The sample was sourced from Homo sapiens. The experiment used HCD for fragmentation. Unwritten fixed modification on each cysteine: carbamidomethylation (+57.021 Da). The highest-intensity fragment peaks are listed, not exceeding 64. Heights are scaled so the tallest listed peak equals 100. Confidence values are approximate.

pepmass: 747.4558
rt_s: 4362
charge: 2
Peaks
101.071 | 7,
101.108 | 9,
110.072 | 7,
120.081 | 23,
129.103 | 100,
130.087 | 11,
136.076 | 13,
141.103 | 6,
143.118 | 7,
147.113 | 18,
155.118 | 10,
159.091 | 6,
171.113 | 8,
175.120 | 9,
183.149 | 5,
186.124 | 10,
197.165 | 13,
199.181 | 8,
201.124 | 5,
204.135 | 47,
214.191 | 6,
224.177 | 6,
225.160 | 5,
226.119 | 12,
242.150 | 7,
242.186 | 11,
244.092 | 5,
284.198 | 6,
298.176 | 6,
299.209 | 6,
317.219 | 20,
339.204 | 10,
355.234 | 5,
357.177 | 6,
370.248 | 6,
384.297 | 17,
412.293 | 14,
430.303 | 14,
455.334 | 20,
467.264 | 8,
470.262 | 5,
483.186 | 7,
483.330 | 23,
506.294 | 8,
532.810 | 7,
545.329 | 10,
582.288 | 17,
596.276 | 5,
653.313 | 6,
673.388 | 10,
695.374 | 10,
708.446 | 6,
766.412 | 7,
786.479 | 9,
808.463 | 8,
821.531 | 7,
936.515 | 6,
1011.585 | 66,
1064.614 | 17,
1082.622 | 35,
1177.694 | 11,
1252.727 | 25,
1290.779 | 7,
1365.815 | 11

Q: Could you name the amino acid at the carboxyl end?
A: That is lysine (K).

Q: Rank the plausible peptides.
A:
1. KLGIAPQIQDLLGK (99%)

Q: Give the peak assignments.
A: imm. Q = 101.071, a1 = 101.108, y1-H2O = 129.103, y1-NH3 = 130.087, int(LG-CO) = 143.118, y1 = 147.113, int(LG) = 171.113, y2-H2O = 186.124, y2 = 204.135, a2 = 214.191, b2-H2O = 224.177, b2-NH3 = 225.160, int(PQ) = 226.119, int(QI) = 242.150, b2 = 242.186, int(QD) = 244.092, int(LGI) = 284.198, b3 = 299.209, y3 = 317.219, int(PQI) = 339.204, int(LGIA) = 355.234, int(IQD) = 357.177, a4 = 384.297, b4 = 412.293, y4 = 430.303, a5 = 455.334, int(PQIQ) = 467.264, int(IQDL) = 470.262, b5 = 483.330, y9^2 = 506.294, b10^2 = 532.810, y5 = 545.329, int(PQIQD) = 582.288, y6 = 673.388, int(PQIQDL) = 695.374, b7 = 708.446, y7 = 786.479, b8 = 821.531, y9 = 1011.585, b10 = 1064.614, y10 = 1082.622, b11 = 1177.694, y12 = 1252.727, b12 = 1290.779, y13 = 1365.815

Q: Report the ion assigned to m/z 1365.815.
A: The signal at m/z 1365.815 corresponds to y13, namely the last 13 residues (LGIAPQIQDLLGK), charge 1+.

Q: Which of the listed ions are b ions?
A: b2, b3, b4, b5, b7, b8, b10, b11 and b12.

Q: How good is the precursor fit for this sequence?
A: Expected m/z 747.4561; deviation -0.4 ppm.